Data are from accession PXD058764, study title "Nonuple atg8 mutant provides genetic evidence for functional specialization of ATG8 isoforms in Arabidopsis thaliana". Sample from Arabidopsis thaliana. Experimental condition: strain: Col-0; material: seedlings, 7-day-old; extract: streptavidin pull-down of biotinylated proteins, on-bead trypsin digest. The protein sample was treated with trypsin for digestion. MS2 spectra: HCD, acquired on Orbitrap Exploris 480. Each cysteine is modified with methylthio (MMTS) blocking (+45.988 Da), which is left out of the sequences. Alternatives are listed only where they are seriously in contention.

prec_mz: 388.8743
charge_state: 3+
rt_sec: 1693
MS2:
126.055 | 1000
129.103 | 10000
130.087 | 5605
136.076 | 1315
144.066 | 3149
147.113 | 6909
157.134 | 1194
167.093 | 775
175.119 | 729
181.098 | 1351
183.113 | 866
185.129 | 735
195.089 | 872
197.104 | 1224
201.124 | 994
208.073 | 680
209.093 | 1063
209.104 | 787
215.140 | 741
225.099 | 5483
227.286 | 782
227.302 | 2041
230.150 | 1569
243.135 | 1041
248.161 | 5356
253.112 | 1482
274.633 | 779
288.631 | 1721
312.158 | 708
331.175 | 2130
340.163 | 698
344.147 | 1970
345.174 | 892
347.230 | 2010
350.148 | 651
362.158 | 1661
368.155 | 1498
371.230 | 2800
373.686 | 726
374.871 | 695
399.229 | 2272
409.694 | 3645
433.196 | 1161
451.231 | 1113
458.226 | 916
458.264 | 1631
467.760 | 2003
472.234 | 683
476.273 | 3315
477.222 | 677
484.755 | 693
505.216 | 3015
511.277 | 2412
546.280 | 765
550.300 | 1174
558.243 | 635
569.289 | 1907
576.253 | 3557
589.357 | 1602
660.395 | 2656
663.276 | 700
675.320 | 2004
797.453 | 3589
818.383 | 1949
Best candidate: [Acetyl]-TSHHAIEVTK (90%)
Formula: C50H81N15O17
Calculated mass: 1163.5935 Da
Error: +6.5 ppm
Bonds covered: 9 of 9
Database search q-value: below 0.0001
Order not fixed by the main ion series: none
Assigned peaks: 147.113: y1, 248.161: y2, 347.230: y3, 476.273: y4, 589.357: y5, 660.395: y6, 797.453: y7, 399.229: y7^2+, 467.760: y8^2+, 511.277: y9^2+, 144.066: b1, 368.155: b3, 505.216: b4, 253.112: b4^2+, 576.253: b5, 288.631: b5^2+, 345.174: b6^2+, 818.383: b7, 409.694: b7^2+, 129.103: y1-H2O, 130.087: y1-NH3, 230.150: y2-H2O, 458.264: y4-H2O, 350.148: b3-H2O, 558.243: b5-H2O, 340.163: a3, 477.222: a4, 157.134: internal AI-CO, 183.113: internal VT-H2O, 185.129: internal AI, 197.104: internal SH-CO, 201.124: internal VT, 209.104: internal HA, 215.140: internal IE-CO, 225.099: internal SH, 243.135: internal IE, 344.147: internal SHH-H2O, 362.158: internal SHH, 433.196: internal SHHA, 451.231: internal HAIE